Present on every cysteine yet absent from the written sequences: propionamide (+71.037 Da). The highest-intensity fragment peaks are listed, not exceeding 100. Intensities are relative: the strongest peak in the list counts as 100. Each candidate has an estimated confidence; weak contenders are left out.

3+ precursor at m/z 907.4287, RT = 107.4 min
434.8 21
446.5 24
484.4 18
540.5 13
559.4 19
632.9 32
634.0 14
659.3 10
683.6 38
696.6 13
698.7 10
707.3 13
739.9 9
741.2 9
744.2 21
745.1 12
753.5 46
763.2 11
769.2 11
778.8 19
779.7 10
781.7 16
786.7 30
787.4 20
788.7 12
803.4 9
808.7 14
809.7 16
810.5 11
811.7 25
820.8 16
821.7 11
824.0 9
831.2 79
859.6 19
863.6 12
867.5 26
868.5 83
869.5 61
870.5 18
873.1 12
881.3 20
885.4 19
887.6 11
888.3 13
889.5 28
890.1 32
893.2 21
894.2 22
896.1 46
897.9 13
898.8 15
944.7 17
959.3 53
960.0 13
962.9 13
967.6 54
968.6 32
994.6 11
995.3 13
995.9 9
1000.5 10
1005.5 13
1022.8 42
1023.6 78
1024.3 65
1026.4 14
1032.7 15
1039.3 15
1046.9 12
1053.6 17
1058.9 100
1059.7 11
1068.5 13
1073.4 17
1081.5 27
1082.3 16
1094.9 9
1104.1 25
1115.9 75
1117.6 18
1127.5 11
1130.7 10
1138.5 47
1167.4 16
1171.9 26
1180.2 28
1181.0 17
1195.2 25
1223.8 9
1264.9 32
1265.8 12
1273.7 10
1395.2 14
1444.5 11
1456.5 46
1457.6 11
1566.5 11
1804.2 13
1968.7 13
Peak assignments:
* 434.8 = y8^2
* 484.4 = y9^2
* 559.4 = y5
* 632.9 = y12^2
* 659.3 = b6-NH3
* 683.6 = y13^2
* 696.6 = y6
* 741.2 = y14^2
* 753.5 = y7
* 787.4 = y22^3 or b8-NH3
* 809.7 = y15^2
* 820.8 = b15^2
* 831.2 = y23^3
* 868.5 = y8
* 959.3 = y17^2
* 967.6 = y9
* 968.6 = y9 M+1
* 994.6 = y18^2
* 1022.8 = y19^2
* 1058.9 = y20^2
* 1081.5 = b20^2
* 1115.9 = y21^2
* 1138.5 = b21^2
* 1180.2 = y22^2
* 1264.9 = y12 or b24-H2O^2
* 1273.7 = b24^2
* 1456.5 = b13
* 1457.6 = b13 M+1
Sequence: DDMENAGAIWHDTPSIVDGHIISAR, 0.99
PTMs: none; Calculated mass: 2719.2660 Da; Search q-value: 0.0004; From protein: Type 1 glutamine amidotransferase (CPZ25_011030, A0A4P9C8I1); Protein positions: 129-153; Measured neutral mass: 2719.264 Da; Order taken from the database: I9-W10, P14-S15, I22-A24

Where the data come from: This sample is of Eubacterium maltosivorans origin. The sample: material: cells; time: late exponential phase. Proteins were subjected to digestion with trypsin. The measurements used LTQ Orbitrap as the mass spectrometer and CID for fragmentation. Fragment m/z values are accurate only to about 0.5.